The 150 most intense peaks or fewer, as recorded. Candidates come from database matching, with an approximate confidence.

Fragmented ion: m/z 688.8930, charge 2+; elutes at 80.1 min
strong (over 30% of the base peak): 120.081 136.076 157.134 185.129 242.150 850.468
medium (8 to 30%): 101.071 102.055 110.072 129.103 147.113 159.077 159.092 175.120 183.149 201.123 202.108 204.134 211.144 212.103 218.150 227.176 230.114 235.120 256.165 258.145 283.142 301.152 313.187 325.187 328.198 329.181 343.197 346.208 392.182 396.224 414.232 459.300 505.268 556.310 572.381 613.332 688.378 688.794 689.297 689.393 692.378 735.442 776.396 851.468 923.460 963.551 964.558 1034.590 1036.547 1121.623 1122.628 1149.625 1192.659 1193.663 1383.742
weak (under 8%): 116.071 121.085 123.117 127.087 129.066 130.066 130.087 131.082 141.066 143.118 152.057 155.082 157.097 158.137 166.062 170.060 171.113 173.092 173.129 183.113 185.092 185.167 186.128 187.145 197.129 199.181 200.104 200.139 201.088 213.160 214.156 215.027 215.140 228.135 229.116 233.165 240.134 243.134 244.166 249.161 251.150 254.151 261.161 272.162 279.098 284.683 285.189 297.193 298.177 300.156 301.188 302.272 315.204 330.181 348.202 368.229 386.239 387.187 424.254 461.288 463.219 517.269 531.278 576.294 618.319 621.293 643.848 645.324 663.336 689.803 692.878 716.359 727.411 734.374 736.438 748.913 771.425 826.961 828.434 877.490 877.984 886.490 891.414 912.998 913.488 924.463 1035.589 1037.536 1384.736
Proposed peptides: {"ALASAIDYLIQAK": "99%"}
PTMs: none; Monoisotopic mass: 1375.7711 Da; Precursor mass error: +0.2 ppm; Intensity explained: 52%; Cleavages seen: 10 of 12; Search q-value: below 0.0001; Precursor neutral mass: 1375.771 Da; Residues whose order the peaks leave open: A1-L2
Ions assigned: b2 (185.13) | a2 (157.13) | y7 (850.47) | Y immonium (136.08) | y8 (963.55) | b4-H2O (325.19) | y1-H2O (129.10) | y3 (346.21) | internal-ASA-H2O (212.10) | b3 (256.17) | y11 (1192.66) | y10 (1121.62) | y3-NH3 (329.18) | y1 (147.11) | y6 (735.44) | internal-AS (159.08) | b5-H2O (396.22) | internal-IDY (392.18) | b4 (343.20) | y9 (1034.59) | y7 M+1 (851.47) | b5 (414.23) | internal-ASA (230.11) | y11 M+1 (1193.66) | y10 M+1 (1122.63) | y2 (218.15) | y5 (572.38) | y8 M+1 (964.56) | y2-NH3 (201.12) | y3-H2O (328.20) | Q immonium (101.07) | internal-LI (227.18) | internal-IDYL (505.27) | internal-LI-CO (199.18) | a5 (386.24) | y2-H2O (200.14) | internal-AID (300.16) | a4 (315.20) | y1-NH3 (130.09) | internal-ID (229.12) | y9 M+1 (1035.59) | a2 M+1 (158.14) | internal-LAS-H2O (254.15) | internal-AS-CO (131.08) | internal-AS-H2O (141.07) | internal-LAS (272.16) | internal-AIDY (463.22) | internal-DY (279.10) | y3-NH3 M+1 (330.18) | internal-QA (200.10) | internal-SAID (387.19)
Another precursor seems to contribute: GAIATGVLPHLLFYGPPGTGK (3+), giving b2 (129.07) | y2 (204.13) | b3 (242.15) | b4 (313.19) | y6 (556.31) | y7 (613.33) | y8 (776.40) | y9 (923.46) | y10 (1036.55) | y11 (1149.63) | y13 (1383.74)

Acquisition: enzyme=trypsin. Spectra were acquired by HCD fragmentation; the instrument was Q Exactive HF-X.